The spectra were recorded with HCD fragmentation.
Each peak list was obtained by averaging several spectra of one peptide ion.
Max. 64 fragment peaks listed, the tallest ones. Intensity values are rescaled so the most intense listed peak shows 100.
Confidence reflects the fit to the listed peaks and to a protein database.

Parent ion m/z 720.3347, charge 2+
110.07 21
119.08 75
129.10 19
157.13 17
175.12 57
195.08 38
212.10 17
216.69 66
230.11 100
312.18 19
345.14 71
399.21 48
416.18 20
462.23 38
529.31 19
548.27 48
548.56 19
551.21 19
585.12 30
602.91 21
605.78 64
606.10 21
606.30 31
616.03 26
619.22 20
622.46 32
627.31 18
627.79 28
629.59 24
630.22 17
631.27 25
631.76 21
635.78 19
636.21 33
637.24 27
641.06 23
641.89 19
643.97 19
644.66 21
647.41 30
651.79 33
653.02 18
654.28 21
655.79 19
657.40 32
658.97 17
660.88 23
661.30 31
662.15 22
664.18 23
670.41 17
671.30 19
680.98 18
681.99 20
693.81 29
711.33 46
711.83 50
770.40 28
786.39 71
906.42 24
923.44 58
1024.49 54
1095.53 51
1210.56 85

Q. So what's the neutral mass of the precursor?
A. That works out to 1438.655 Da: (m/z − 1.00728) × 2.

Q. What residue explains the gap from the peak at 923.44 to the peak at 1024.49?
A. Difference 101.05, in line with threonine (T) (residue mass 101.05).

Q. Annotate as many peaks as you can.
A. 175.12 = y1 +R, 312.18 = y2 +H, 399.21 = y3 +S, 786.39 = y7, 923.44 = y8 +H, 462.23 = y8(2+), 1024.49 = y9 +T, 1095.53 = y10 +A, 548.27 = y10(2+), 1210.56 = y11 +D, 605.78 = y11(2+), 230.11 = b2 +TQ, 345.14 = b3 +D, 416.18 = b4 +A, 906.42 = y8-NH3, 661.30 = y12-NH3(2+), 212.10 = b2-H2O, 711.83 = p-NH3(2+), 110.07 = Imm-H

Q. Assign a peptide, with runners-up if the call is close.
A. TQDATHGNSL[+15.9949]SHR
Probability correct: 99%

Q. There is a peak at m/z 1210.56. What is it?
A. Ion y11 is the peak at m/z 1210.56: the last 11 residues (DATHGNSLSHR), charge 1+.

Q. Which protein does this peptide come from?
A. Large ribosomal subunit protein uL3 (rplC, P60438), residues 129 to 141.

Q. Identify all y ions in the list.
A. y1, y2, y3, y7, y8, y9, y10 and y11.

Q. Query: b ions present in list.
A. b2, b3 and b4.